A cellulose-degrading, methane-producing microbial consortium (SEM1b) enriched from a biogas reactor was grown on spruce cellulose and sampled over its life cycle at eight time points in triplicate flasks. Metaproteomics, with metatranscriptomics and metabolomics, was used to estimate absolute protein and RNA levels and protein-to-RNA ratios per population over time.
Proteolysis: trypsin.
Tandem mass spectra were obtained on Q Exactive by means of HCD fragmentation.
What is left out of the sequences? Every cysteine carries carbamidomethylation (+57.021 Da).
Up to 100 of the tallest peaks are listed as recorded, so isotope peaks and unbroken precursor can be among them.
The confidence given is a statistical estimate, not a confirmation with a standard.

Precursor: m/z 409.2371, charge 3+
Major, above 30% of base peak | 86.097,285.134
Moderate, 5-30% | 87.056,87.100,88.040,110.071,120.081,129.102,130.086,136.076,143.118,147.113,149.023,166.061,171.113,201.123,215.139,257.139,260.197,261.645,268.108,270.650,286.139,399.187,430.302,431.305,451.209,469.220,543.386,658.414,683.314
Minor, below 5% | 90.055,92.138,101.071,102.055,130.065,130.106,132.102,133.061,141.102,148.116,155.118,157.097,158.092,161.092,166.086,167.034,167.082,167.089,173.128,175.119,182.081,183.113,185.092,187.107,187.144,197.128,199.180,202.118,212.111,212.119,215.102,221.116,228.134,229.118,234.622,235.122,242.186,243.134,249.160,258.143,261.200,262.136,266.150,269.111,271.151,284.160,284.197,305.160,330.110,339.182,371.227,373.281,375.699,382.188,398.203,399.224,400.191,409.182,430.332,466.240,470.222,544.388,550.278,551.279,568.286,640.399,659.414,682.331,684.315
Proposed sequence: FHPSVN[Deamidated]LGIIK
Conf.: very strong, 99%
Chemical formula: C58H92N14O15; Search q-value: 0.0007; From protein: Glutamate dehydrogenase (Cthe_0374, A3DCD3); Residues: 94-104; Taxon: Acetivibrio thermocellus; Observed mass: 1224.689 Da; Residues whose order the peaks leave open: F1-H2
Fragment annotation: 147.113 [y1 +K]; 260.197 [y2 +I]; 373.281 [y3 +I]; 187.144 [y3^2]; 430.302 [y4 +G]; 543.386 [y5 +L]; 658.414 [y6 +N[Deamidated]]; 285.134 [b2 +FH]; 382.188 [b3 +P]; 469.220 [b4 +S]; 568.286 [b5 +V]; 683.314 [b6 +N[Deamidated]]; 129.102 [y1-H2O]; 130.086 [y1-NH3]; 242.186 [y2-H2O]; 451.209 [b4-H2O]; 550.278 [b5-H2O]; 257.139 [a2]; 143.118 [internal-LG-CO]; 157.097 [internal-PS-CO]; 167.082 [internal-PS-H2O]; 171.113 [internal-LG]; 185.092 [internal-PS]; 187.107 [internal-SV]; 201.123 [internal-N[Deamidated]L-CO]; 215.102 [internal-VN[Deamidated]]; 229.118 [internal-N[Deamidated]L]; 266.150 [internal-PSV-H2O]; 284.160 [internal-PSV]; 284.197 [internal-LGI]; 286.139 [internal-N[Deamidated]LG]; 399.187 [internal-PSVN[Deamidated]]; 399.224 [internal-N[Deamidated]LGI]; 86.097 [immonium L/I]; 110.071 [immonium H]; 120.081 [immonium F]; 87.100 [immonium L/I+i]; 130.106 [y1-H2O+i]; 148.116 [y1+i]; 258.143 [a2+i]; 261.200 [y2+i]; 400.191 [internal-PSVN[Deamidated]+i]; 431.305 [y4+i]; 470.222 [b4+i]; 544.388 [y5+i]; 551.279 [b5-H2O+i]; 659.414 [y6+i]; 684.315 [b6+i]